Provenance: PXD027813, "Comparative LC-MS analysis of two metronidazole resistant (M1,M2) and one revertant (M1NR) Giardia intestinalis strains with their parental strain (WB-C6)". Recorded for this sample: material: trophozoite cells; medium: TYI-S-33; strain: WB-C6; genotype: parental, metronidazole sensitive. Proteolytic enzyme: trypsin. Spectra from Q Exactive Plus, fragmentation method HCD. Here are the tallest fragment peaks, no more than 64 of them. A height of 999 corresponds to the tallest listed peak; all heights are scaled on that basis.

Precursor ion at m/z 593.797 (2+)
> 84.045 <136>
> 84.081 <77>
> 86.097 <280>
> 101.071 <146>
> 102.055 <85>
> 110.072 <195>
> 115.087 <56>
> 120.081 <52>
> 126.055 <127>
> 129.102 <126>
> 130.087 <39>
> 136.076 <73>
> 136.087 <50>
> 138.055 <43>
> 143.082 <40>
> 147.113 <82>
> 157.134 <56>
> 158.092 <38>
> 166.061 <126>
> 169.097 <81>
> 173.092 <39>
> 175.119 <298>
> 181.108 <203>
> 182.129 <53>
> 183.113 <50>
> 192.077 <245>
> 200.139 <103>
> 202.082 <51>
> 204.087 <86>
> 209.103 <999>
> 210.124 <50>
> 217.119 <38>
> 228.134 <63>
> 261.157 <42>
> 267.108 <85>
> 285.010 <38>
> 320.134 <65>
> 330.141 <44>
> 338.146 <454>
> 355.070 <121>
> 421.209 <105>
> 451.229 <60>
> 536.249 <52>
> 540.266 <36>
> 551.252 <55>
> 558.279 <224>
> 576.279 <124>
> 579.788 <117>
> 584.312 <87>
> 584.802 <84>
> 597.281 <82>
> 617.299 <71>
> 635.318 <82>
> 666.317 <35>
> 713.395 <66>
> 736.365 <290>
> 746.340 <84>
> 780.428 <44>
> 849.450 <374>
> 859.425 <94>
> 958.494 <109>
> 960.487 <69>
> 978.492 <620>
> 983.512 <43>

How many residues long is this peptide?
10 residues.

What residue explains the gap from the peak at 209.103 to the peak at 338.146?
The gap equals 129.043 and corresponds to glutamate (E), which has a residue mass of 129.043.

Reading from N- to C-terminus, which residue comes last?
R, arginine.

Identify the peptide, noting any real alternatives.
AHEITVMTER
ID confidence: very strong

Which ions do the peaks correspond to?
175.119	y(1)
536.249	y(4)
635.318	y(5)
736.365	y(6)
849.450	y(7)
978.492	y(8)
558.279	y(9)^2
209.103	b(2)
338.146	b(3)
451.229	b(4)
158.092	y(1)-17
960.487	y(8)-18
320.134	b(3)-18
181.108	a(2)
267.108	internal HE
84.045	immonium E-18
86.097	immonium L/I
102.055	immonium E
110.072	immonium H

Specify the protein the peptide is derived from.
phosphoglycerate mutase (2,3-diphosphoglycerate-independent) (GL50803_008822, A8BJ46, Giardia intestinalis), residues 434 to 443.